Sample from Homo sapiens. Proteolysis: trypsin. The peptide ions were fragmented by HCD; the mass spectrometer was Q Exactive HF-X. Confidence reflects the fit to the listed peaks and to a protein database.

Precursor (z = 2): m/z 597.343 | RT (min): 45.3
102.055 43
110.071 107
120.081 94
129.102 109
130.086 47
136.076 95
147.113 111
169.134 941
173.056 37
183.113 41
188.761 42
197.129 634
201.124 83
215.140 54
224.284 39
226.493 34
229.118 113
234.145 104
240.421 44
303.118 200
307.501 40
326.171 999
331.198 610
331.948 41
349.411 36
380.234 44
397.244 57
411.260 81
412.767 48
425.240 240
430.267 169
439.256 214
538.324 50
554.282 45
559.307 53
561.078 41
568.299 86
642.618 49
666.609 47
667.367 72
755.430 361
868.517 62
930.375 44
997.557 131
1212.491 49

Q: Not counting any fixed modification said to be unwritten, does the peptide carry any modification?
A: None to report.

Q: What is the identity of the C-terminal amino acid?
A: Lysine, written K.

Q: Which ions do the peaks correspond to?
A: imm E (102.055) | y1-H2O (129.102) | y1-NH3 (130.086) | y1 (147.113) | a2 (169.134) | b2 (197.129) | int VE-CO (201.124) | int VE (229.118) | y2 (234.145) | b3 (326.171) | y3 (331.198) | a4 (411.260) | int PVEV (425.240) | y4 (430.267) | b4 (439.256) | y5 (559.307) | y7 (755.430) | y8 (868.517) | y9 (997.557)

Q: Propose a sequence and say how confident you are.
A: PVELPVEVPSK
Estimated confidence: 99%

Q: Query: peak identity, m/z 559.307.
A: The identity of the m/z 559.307 peak is y5: the last 5 residues (EVPSK), charge 1+.

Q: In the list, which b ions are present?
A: b2, b3 and b4.